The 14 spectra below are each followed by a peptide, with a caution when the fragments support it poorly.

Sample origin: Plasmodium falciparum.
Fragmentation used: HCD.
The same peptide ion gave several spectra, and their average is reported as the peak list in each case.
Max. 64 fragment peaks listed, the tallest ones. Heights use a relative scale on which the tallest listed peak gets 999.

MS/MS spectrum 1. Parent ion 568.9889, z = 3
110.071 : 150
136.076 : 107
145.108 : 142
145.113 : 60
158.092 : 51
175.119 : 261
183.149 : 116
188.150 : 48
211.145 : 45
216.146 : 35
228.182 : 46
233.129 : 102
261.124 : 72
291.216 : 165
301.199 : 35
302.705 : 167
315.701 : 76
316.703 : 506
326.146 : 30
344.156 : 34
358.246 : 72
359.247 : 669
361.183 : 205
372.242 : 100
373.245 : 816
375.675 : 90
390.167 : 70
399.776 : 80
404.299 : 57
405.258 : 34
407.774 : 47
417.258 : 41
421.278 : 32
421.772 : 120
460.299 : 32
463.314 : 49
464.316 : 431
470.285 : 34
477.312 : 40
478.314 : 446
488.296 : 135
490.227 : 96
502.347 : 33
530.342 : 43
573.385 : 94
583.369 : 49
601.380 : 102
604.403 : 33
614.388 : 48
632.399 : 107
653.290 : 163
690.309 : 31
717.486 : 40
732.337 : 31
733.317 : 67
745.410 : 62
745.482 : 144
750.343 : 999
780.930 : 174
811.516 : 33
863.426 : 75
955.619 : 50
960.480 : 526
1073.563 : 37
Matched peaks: 175.119 is y1+ +R; 361.183 is y3+ +GE; 490.227 is y4+ +E; 653.290 is y5+ +Y; 750.343 is y6+ +P; 375.675 is y6++; 863.426 is y7+ +L; 960.480 is y8+ +P; 1073.563 is y9+ +I; 745.410 is y12++ +GSK(+144.10); 216.146 is b1+ +(+144.10)-A; 632.399 is b4+ +GSK(+144.10); 316.703 is b4++; 745.482 is b5+ +I; 373.245 is b5++; 421.772 is b6++ +P; 955.619 is b7+ +L; 478.314 is b7++; 158.092 is y1-NH3+; 344.156 is y3-NH3+; 732.337 is y6-H2O+; 733.317 is y6-NH3+; 614.388 is b4-H2O+; 188.150 is a1+; 604.403 is a4+; 717.486 is a5+; 183.149 is int(IP-CO); 211.145 is int(IP); 233.129 is int(PY-CO); 261.124 is int(PY); 390.167 is int(PYE); 417.258 is int(GSK(+144.10)); 421.278 is int(IPLP); 530.342 is int(GSK(+144.10)I); 136.076 is imm Y; 145.108 is tag ion
Possible identities: {"(+144.10)-AGSK(+144.10)IPLPYEGER": "high, 99%"}
Modifications: an iTRAQ 4-plex tag on the N-terminus and an iTRAQ 4-plex tag on K4
Residues whose order the peaks leave open: G2-K4, G11-E12

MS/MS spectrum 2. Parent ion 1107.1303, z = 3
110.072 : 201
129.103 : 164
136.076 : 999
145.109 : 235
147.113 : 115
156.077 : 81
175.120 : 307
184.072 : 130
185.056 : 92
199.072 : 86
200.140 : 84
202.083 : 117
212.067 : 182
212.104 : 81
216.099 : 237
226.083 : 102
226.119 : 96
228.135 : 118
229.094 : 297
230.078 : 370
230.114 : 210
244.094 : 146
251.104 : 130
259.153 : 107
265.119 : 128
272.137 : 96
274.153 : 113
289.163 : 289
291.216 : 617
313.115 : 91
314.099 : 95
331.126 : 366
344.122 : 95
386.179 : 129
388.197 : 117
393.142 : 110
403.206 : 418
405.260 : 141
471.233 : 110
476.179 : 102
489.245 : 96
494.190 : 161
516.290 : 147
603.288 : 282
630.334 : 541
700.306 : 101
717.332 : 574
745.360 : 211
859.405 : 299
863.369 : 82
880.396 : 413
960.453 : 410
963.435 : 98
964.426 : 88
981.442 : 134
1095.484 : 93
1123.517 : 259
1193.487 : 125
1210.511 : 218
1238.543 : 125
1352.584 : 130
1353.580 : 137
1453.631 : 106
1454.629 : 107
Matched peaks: 175.120 is y1+ +R; 289.163 is y2+ +N; 403.206 is y3+ +N; 516.290 is y4+ +I; 630.334 is y5+ +N; 745.360 is y6+ +D; 859.405 is y7+ +N; 960.453 is y8+ +T; 1123.517 is y9+ +Y; 1238.543 is y10+ +D; 1352.584 is y11+ +N; 1453.631 is y12+ +T; 274.153 is b1+ +(+144.10)-E; 388.197 is b2+ +N; 489.245 is b3+ +T; 603.288 is b4+ +N; 717.332 is b5+ +N; 880.396 is b6+ +Y; 981.442 is b7+ +T; 1095.484 is b8+ +N; 1210.511 is b9+ +D; 272.137 is y2-NH3+; 386.179 is y3-NH3+; 471.233 is b3-H2O+; 700.306 is b5-NH3+; 863.369 is b6-NH3+; 963.435 is b7-H2O+; 1193.487 is b9-NH3+; 200.140 is int(NI-CO); 202.083 is int(ND-CO); 216.099 is int(NT); 228.135 is int(NI); 229.094 is int(NN); 230.078 is int(ND); 265.119 is int(YT); 313.115 is int(TND-H2O); 331.126 is int(TND); 344.122 is int(NDN); 393.142 is int(NDY); 494.190 is int(YTND); 136.076 is imm Y; 145.109 is tag ion; 964.426 is b7-H2O+ M+1; 1353.580 is y11+ M+1; 1454.629 is y12+ M+1
Possible identities: {"(+144.10)-ENTNNYTNDYTNDYTNDYTNDNINNR": "high, 99%"}
Modifications: an iTRAQ 4-plex tag on the N-terminus
Residues whose order the peaks leave open: Y10-Y14

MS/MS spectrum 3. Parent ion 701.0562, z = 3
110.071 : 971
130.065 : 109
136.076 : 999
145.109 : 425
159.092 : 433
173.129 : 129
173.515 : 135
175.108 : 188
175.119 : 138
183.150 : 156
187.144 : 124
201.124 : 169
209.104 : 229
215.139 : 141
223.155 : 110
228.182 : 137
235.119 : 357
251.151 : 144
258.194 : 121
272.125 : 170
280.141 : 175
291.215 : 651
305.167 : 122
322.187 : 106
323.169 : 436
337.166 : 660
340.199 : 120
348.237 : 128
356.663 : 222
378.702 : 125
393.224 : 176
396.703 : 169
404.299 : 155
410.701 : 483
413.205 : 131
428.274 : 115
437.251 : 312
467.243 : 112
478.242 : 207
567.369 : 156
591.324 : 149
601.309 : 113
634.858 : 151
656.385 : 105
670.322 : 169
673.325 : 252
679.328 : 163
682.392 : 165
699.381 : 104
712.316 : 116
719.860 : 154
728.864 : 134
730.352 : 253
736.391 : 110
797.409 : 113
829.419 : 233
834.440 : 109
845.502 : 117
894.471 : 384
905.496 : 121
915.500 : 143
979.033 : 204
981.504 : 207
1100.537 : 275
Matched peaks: 291.215 is y1+ +K(+144.10); 634.858 is y8++; 699.381 is y9++ +E; 905.496 is y13++; 478.242 is b3+ +(+144.10)-FAD; 591.324 is b4+ +L; 396.703 is y5-H2O++; 145.109 is tag ion
Possible identities: {"(+144.10)-FADLLESK(+144.10)VNEFEK(+144.10)": "fairly high, 90%"}
Modifications: an iTRAQ 4-plex tag on the N-terminus, an iTRAQ 4-plex tag on K8 and an iTRAQ 4-plex tag on K14
Protein: Falcilysin (FLN, Q76NL8)
Species: Plasmodium falciparum
Residues whose order the peaks leave open: A2-D3, S7-E13

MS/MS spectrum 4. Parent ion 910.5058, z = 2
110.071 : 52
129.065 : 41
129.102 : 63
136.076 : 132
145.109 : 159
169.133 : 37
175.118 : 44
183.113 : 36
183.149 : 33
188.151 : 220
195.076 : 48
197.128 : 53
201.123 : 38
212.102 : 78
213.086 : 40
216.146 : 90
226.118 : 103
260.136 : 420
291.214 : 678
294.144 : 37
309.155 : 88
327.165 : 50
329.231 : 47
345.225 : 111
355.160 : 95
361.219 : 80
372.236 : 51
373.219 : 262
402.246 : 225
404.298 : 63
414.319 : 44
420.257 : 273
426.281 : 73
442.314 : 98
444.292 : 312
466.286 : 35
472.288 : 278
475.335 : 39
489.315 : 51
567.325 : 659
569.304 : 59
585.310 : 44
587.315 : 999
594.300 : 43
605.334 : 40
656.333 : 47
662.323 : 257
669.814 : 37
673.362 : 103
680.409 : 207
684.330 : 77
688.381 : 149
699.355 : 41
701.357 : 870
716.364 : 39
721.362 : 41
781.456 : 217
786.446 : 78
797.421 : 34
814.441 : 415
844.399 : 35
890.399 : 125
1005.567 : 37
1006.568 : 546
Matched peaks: 291.214 is y1+ +K(+144.10); 420.257 is y2+ +E; 567.325 is y3+ +F; 680.409 is y4+ +L; 781.456 is y5+ +T; 1006.568 is y7+ +PQ; 260.136 is b1+ +(+144.10)-D; 373.219 is b2+ +L; 472.288 is b3+ +V; 587.315 is b4+ +D; 701.357 is b5+ +N; 814.441 is b6+ +L; 402.246 is y2-H2O+; 569.304 is b4-H2O+; 684.330 is b5-NH3+; 797.421 is b6-NH3+; 345.225 is a2+; 444.292 is a3+; 673.362 is a5+; 786.446 is a6+; 226.118 is int(PQ); 309.155 is int(PQT-H2O); 327.165 is int(PQT); 716.364 is int(PQTLFE); 145.109 is tag ion
Possible identities: {"(+144.10)-DLVDNLPQTLFEK(+144.10)": "high, 99%"}
Modifications: an iTRAQ 4-plex tag on the N-terminus and an iTRAQ 4-plex tag on K13
Residues whose order the peaks leave open: P7-Q8

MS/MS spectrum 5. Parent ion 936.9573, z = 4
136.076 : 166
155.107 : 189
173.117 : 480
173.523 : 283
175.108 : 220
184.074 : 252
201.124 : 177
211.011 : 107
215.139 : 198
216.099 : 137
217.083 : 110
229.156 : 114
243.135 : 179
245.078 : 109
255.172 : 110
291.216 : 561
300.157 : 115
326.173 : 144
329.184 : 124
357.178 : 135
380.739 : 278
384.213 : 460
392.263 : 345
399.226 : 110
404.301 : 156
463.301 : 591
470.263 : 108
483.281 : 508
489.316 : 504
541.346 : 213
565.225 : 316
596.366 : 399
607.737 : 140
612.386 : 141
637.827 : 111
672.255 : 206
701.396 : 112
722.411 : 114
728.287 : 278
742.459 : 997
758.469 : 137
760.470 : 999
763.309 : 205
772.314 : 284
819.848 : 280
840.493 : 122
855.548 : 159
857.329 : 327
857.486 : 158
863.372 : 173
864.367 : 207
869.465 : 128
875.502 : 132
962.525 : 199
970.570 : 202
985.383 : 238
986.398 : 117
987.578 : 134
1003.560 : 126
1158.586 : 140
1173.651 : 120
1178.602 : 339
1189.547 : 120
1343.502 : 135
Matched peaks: 291.216 is y1+ +K(+144.10); 392.263 is y2+ +T; 463.301 is y3+ +A; 760.470 is y6+ +PSI; 380.739 is y6++; 875.502 is y7+ +D; 962.525 is y8+ +S; 1178.602 is y10+ +SE; 565.225 is b3+ +(+144.10)-C(+57.02)ME; 728.287 is b4+ +Y; 857.329 is b5+ +E; 985.383 is b6+ +Q; 1343.502 is b9+ +NDE; 742.459 is y6-H2O+; 857.486 is y7-H2O+; 201.124 is int(VT); 215.139 is int(TI); 216.099 is int(SQ); 217.083 is int(SE); 245.078 is int(DE); 300.157 is int(LDA); 329.184 is int(LSQ); 399.226 is int(AVLD); 470.263 is int(PSIAT); 136.076 is imm Y; 986.398 is b6+ M+1
Possible identities: {"(+144.10)-C(+57.02)MEYEQNDEVTIAVLDALSQISESDPSIATK(+144.10)": "fairly high, 90%"}
Modifications: an iTRAQ 4-plex tag on the N-terminus, carbamidomethylation on C1 and an iTRAQ 4-plex tag on K31
Residues whose order the peaks leave open: C1-E3, N7-E9, V10-I21, S22-E23, P26-I28

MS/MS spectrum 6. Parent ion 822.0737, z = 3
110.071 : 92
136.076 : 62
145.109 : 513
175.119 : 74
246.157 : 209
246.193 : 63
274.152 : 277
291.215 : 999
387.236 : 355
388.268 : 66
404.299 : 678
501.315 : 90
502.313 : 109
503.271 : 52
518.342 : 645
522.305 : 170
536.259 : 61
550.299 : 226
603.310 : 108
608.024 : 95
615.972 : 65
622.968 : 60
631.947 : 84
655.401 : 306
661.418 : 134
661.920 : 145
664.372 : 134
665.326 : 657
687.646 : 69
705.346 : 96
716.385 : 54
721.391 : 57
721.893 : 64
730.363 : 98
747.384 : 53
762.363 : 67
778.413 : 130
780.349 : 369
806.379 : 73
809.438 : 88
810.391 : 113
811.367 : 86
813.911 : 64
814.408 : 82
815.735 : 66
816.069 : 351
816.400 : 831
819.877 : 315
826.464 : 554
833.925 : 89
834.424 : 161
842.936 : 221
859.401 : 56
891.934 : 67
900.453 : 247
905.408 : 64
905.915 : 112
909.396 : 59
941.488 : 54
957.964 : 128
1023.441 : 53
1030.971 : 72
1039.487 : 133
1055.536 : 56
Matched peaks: 291.215 is y1+ +K(+144.10); 404.299 is y2+ +I; 518.342 is y3+ +N; 655.401 is y4+ +H; 826.464 is y6+ +GN; 941.488 is y7+ +D; 1055.536 is y8+ +N; 664.372 is y9++ +K(+144.10); 721.391 is y10++ +N; 778.413 is y11++ +N; 842.936 is y12++ +E; 900.453 is y13++ +D; 957.964 is y14++ +D; 1039.487 is y15++ +Y; 274.152 is b1+ +(+144.10)-E; 387.236 is b2+ +I; 550.299 is b3+ +Y; 665.326 is b4+ +D; 780.349 is b5+ +D; 909.396 is b6+ +E; 1023.441 is b7+ +N; 705.346 is b9++ +NK(+144.10); 762.363 is b10++ +N; 819.877 is b11++ +D; 905.408 is b13++ +GN; 501.315 is y3-NH3+; 809.438 is y6-NH3+; 833.925 is y12-H2O++; 834.424 is y12-NH3++; 891.934 is y13-NH3++; 811.367 is b11-NH3++; 246.157 is a1+; 522.305 is a3+; 816.069 is p-H2O+++; 816.400 is p-NH3+++; 110.071 is imm H; 136.076 is imm Y; 145.109 is tag ion; 721.893 is y10++ M+1; 905.915 is b13++ M+1
Possible identities: {"(+144.10)-EIYDDENNK(+144.10)NDGNHNIK(+144.10)": "high, 99%"}
Modifications: an iTRAQ 4-plex tag on the N-terminus, an iTRAQ 4-plex tag on K9 and an iTRAQ 4-plex tag on K17
Residues whose order the peaks leave open: G12-N13

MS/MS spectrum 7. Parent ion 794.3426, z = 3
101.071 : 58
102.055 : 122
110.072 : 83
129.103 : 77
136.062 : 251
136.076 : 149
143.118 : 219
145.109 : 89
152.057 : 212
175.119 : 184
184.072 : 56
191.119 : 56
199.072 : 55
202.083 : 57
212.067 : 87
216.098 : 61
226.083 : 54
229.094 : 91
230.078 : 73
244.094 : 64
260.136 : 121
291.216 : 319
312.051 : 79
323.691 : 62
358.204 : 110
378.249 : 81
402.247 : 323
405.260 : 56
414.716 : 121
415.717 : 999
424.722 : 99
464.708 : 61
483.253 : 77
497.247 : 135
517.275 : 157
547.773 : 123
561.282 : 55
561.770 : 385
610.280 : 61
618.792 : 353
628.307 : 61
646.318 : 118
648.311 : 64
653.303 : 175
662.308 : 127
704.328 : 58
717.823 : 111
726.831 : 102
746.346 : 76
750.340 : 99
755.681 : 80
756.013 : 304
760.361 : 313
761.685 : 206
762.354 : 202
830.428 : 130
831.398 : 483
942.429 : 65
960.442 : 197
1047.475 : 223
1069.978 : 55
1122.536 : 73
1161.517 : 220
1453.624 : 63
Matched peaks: 175.119 is y1+ +R; 402.247 is y3+ +NI; 517.275 is y4+ +D; 646.318 is y5+ +E; 760.361 is y6+ +N; 831.398 is y7+ +A; 960.442 is y8+ +E; 1047.475 is y9+ +S; 1161.517 is y10+ +N; 1453.624 is y12+ +YE; 260.136 is b1+ +(+144.10)-D; 323.691 is b3++ +NK(+144.10); 464.708 is b5++ +S(+79.97)D; 628.307 is y5-H2O+; 942.429 is y8-H2O+; 358.204 is b4-H3PO4++; 830.428 is b5-H3PO4+; 415.717 is b5-H3PO4++; 497.247 is b6-H3PO4++; 1122.536 is b7-H3PO4+; 561.770 is b7-H3PO4++; 618.792 is b8-H3PO4++; 662.308 is b9-H3PO4++; 726.831 is b10-H3PO4++; 762.354 is b11-H3PO4++; 761.685 is p-H3PO4+++; 184.072 is int(NS-H2O); 202.083 is int(NS); 216.098 is int(EN-CO); 226.083 is int(EN-H2O); 230.078 is int(DN); 244.094 is int(EN); 102.055 is imm E; 136.076 is imm Y; 145.109 is tag ion
Possible identities: {"(+144.10)-DNK(+144.10)S(+79.97)DYENSEANEDNIR": "high, 99%"}
Modifications: an iTRAQ 4-plex tag on the N-terminus, an iTRAQ 4-plex tag on K3 and phosphorylation on S4
Residues whose order the peaks leave open: N2-K3, S4-D5, Y6-E7, N15-I16

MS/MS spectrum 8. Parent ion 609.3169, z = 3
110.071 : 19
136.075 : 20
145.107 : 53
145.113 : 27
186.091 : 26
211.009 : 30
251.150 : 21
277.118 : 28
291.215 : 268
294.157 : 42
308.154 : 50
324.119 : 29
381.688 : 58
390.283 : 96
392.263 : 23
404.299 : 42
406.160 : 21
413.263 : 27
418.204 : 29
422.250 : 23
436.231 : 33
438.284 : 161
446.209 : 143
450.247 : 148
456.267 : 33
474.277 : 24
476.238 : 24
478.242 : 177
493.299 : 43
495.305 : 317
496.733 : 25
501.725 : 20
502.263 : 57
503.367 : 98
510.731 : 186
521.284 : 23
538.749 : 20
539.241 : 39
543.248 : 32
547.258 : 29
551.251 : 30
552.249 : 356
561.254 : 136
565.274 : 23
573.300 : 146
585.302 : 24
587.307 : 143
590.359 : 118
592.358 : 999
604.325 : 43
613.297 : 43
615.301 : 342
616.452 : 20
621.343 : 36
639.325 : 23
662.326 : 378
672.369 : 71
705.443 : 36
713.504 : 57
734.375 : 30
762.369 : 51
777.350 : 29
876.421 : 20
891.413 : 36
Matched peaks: 291.215 is y1+ +K(+144.10); 438.284 is y2+ +F; 495.305 is y3+ +G; 592.358 is y4+ +P; 705.443 is y5+ +L; 478.242 is b3+ +(+144.10)-EGF; 615.301 is b4+ +H; 308.154 is b4++; 762.369 is b5+ +F; 381.688 is b5++; 891.413 is b6+ +E; 446.209 is b6++; 510.731 is b7++ +E; 561.254 is b8++ +T; 501.725 is b7-H2O++; 552.249 is b8-H2O++; 450.247 is a3+; 587.307 is a4+; 734.375 is a5+; 277.118 is int(FE); 406.160 is int(FEE); 110.071 is imm H; 145.107 is tag ion
Possible identities: {"(+144.10)-EGFHFEETLPGFK(+144.10)": "high, 99%"}
Modifications: an iTRAQ 4-plex tag on the N-terminus and an iTRAQ 4-plex tag on K13
Residues whose order the peaks leave open: E1-F3

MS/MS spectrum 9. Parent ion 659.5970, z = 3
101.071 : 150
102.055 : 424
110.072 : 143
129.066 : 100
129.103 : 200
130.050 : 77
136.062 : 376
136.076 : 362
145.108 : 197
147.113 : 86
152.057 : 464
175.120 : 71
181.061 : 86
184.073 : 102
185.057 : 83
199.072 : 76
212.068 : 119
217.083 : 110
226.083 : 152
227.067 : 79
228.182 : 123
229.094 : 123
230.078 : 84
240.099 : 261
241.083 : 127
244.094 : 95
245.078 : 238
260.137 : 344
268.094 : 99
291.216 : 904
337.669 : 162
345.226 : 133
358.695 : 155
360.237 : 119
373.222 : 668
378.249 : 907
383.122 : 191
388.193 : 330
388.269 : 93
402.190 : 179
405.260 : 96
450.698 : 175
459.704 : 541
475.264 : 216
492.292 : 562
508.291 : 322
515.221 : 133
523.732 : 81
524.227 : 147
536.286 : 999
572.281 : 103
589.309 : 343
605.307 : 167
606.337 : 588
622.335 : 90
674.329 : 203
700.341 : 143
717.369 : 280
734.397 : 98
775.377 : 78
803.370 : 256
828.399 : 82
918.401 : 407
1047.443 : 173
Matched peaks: 291.216 is y1+ +K(+144.10); 378.249 is y2+ +S; 492.292 is y3+ +N; 606.337 is y4+ +N; 734.397 is y5+ +Q; 260.137 is b1+ +(+144.10)-D; 373.222 is b2+ +I; 536.286 is b3+ +Y; 360.237 is y2-H2O+; 475.264 is y3-NH3+; 589.309 is y4-NH3+; 717.369 is y5-NH3+; 358.695 is y5-H2O++; 605.307 is b4-H3PO4+; 345.226 is a2+; 508.291 is a3+; 217.083 is int(ED-CO); 227.067 is int(ED-H2O); 229.094 is int(NN); 245.078 is int(ED); 101.071 is imm Q; 102.055 is imm E; 136.076 is imm Y; 145.108 is tag ion
Possible identities: {"(+144.10)-DIYS(+79.97)S(+79.97)EDEQNNSK(+144.10)": "high, 99%"}
Modifications: an iTRAQ 4-plex tag on the N-terminus, phosphorylation on S4, phosphorylation on S5 and an iTRAQ 4-plex tag on K13
Residues whose order the peaks leave open: S4-E8

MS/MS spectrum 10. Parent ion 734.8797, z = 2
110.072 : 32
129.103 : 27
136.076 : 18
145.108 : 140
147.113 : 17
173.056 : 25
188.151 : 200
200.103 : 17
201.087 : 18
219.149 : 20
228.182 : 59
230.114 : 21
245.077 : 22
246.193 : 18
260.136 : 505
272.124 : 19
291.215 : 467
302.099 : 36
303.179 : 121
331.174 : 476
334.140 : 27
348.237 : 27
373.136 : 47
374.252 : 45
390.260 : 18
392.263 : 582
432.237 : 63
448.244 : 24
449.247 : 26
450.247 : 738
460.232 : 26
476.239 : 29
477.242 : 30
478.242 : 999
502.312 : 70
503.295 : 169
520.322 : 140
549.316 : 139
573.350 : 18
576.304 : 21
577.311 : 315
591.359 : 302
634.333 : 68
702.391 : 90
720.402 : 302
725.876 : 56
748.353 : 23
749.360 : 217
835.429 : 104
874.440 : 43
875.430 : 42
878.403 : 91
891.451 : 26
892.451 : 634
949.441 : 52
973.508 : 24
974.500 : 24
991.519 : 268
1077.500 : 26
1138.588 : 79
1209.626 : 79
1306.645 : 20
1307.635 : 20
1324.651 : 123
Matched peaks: 291.215 is y1+ +K(+144.10); 392.263 is y2+ +T; 520.322 is y3+ +Q; 591.359 is y4+ +A; 720.402 is y5+ +E; 835.429 is y6+ +D; 892.451 is y7+ +G; 991.519 is y8+ +V; 1138.588 is y9+ +F; 1209.626 is y10+ +A; 260.136 is b1+ +(+144.10)-D; 331.174 is b2+ +A; 478.242 is b3+ +F; 577.311 is b4+ +V; 634.333 is b5+ +G; 749.360 is b6+ +D; 878.403 is b7+ +E; 949.441 is b8+ +A; 1077.500 is b9+ +Q; 374.252 is y2-H2O+; 502.312 is y3-H2O+; 503.295 is y3-NH3+; 573.350 is y4-H2O+; 702.391 is y5-H2O+; 874.440 is y7-H2O+; 875.430 is y7-NH3+; 973.508 is y8-H2O+; 974.500 is y8-NH3+; 460.232 is b3-H2O+; 303.179 is a2+; 450.247 is a3+; 549.316 is a4+; 725.876 is p-H2O++; 173.056 is int(GD); 200.103 is int(AQ); 201.087 is int(EA); 230.114 is int(QT); 245.077 is int(DE); 272.124 is int(VGD); 302.099 is int(GDE); 373.136 is int(GDEA); 145.108 is tag ion
Possible identities: {"(+144.10)-DAFVGDEAQTK(+144.10)": "high, 99%"}
Modifications: an iTRAQ 4-plex tag on the N-terminus and an iTRAQ 4-plex tag on K11
Protein: Actin-1 (ACT1, Q8I4X0)
Species: Plasmodium falciparum
Residues whose order the peaks leave open: none

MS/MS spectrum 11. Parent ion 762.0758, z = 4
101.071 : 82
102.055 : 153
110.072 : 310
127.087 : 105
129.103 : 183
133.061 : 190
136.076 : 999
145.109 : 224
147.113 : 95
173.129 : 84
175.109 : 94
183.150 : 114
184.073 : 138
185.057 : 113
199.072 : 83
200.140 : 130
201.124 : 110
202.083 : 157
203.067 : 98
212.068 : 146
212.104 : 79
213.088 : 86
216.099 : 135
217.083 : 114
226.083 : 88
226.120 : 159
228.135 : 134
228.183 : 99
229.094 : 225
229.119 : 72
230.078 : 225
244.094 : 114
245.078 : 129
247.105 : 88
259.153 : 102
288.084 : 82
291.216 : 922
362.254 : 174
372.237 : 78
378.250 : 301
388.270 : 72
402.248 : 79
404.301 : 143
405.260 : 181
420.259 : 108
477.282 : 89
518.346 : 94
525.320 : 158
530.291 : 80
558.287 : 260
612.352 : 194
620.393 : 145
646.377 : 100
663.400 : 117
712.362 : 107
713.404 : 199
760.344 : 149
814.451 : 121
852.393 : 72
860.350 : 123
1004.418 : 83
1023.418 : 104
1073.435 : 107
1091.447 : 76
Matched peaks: 291.216 is y1+ +K(+144.10); 378.250 is y2+ +S; 525.320 is y3+ +F; 612.352 is y4+ +S; 713.404 is y5+ +T; 814.451 is y6+ +T; 558.287 is b4+; 760.344 is b6+ +SD; 1004.418 is b8+ +ED; 1091.447 is b9+ +S; 1073.435 is b9-H2O+; 530.291 is a4+; 102.055 is imm E; 136.076 is imm Y; 145.109 is tag ion
Possible identities: {"(+144.10)-C(+57.02)GPVSDEDSLDSNGDTDC(+57.02)YTTSFSK(+144.10)": "fairly high, 90%"}
Modifications: an iTRAQ 4-plex tag on the N-terminus, carbamidomethylation on C1, carbamidomethylation on C18 and an iTRAQ 4-plex tag on K25
Protein: Dipeptidyl aminopeptidase 1 (DPAP1, Q8IIJ9)
Species: Plasmodium falciparum
Residues whose order the peaks leave open: C1-V4, S5-D6, E7-D8, L10-Y19

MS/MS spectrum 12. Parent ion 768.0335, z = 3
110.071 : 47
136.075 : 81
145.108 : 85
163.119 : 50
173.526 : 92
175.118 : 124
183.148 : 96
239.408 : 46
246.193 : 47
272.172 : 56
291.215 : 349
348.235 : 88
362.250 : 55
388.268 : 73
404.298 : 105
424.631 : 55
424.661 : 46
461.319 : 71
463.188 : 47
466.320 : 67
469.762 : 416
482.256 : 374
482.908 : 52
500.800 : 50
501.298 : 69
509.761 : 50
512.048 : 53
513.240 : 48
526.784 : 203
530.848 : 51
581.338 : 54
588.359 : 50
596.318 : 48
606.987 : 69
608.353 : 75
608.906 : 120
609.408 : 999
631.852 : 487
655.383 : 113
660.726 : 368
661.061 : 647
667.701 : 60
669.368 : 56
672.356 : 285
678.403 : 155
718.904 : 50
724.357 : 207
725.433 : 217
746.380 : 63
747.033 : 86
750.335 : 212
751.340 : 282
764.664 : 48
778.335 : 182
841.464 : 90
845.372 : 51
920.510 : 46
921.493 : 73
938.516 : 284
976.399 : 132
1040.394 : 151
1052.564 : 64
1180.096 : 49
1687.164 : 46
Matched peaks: 175.118 is y1+ +R; 678.403 is y5+; 841.464 is y6+ +Y; 938.516 is y7+ +P; 469.762 is y7++; 1052.564 is y8+ +N; 526.784 is y8++; 631.852 is y10++ +PL; 778.335 is b6+; 1040.394 is b8+ +M(+15.99)D; 920.510 is y7-H2O+; 921.493 is y7-NH3+; 976.399 is b8-CH4SO+; 750.335 is a6+; 136.075 is imm Y; 145.108 is tag ion
Possible identities: {"(+144.10)-DTSTNDM(+15.99)DPLNPYGSSK(+144.10)R": "fairly high, 90%"}
Modifications: an iTRAQ 4-plex tag on the N-terminus, oxidation on M7 and an iTRAQ 4-plex tag on K17
Residues whose order the peaks leave open: D1-D6, M7-D8, P9-L10, G14-K17

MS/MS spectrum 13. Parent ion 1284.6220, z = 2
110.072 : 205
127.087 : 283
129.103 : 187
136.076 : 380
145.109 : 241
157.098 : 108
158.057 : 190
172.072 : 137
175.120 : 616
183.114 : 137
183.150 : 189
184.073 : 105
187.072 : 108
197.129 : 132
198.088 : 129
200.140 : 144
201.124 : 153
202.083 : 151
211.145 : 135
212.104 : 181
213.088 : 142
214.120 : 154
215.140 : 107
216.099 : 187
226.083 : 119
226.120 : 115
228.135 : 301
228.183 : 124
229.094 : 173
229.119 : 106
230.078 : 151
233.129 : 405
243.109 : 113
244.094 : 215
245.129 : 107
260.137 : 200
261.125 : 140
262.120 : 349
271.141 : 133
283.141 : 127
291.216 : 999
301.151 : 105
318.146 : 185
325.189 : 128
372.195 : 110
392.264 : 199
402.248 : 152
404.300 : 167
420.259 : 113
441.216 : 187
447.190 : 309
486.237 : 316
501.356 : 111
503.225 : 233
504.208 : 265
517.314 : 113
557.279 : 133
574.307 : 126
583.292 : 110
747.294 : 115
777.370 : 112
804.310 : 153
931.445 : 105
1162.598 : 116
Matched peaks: 175.120 is y1+ +R; 1162.598 is y10+; 260.137 is b1+ +(+144.10)-D; 503.225 is b3+ +QD; 145.109 is tag ion
Possible identities: {"(+144.10)-DQDENGLFETISQC(+57.02)LLSALDR": "low, 60%", "something unlisted": "low, 40%"}

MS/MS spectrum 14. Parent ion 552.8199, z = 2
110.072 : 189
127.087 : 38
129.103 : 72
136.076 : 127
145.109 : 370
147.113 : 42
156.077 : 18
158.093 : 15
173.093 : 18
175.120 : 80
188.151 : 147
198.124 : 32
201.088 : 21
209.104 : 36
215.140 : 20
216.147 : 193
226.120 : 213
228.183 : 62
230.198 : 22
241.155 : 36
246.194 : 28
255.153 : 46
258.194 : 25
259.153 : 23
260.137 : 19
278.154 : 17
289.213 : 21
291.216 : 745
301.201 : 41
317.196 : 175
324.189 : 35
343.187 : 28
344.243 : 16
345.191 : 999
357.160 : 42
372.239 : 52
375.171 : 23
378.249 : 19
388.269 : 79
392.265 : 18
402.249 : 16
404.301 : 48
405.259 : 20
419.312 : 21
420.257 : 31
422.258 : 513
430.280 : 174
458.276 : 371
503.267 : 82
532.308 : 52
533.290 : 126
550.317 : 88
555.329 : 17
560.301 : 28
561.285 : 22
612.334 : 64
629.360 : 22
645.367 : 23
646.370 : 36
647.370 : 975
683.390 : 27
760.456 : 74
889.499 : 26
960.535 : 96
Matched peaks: 291.216 is y1+ +K(+144.10); 422.258 is y2+ +M; 550.317 is y3+ +Q; 647.370 is y4+ +P; 324.189 is y4++; 760.456 is y5+ +I; 889.499 is y6+ +E; 216.147 is b1+ +(+144.10)-A; 345.191 is b2+ +E; 458.276 is b3+ +I; 555.329 is b4+ +P; 683.390 is b5+ +Q; 532.308 is y3-H2O+; 533.290 is y3-NH3+; 629.360 is y4-H2O+; 188.151 is a1+; 317.196 is a2+; 430.280 is a3+; 198.124 is int(PQ-CO); 226.120 is int(PQ); 357.160 is int(PQM); 145.109 is tag ion
Possible identities: {"(+144.10)-AEIPQMK(+144.10)": "high, 99%"}
Modifications: an iTRAQ 4-plex tag on the N-terminus and an iTRAQ 4-plex tag on K7
Protein: Falcilysin (FLN, Q76NL8)
Species: Plasmodium falciparum
Residues whose order the peaks leave open: none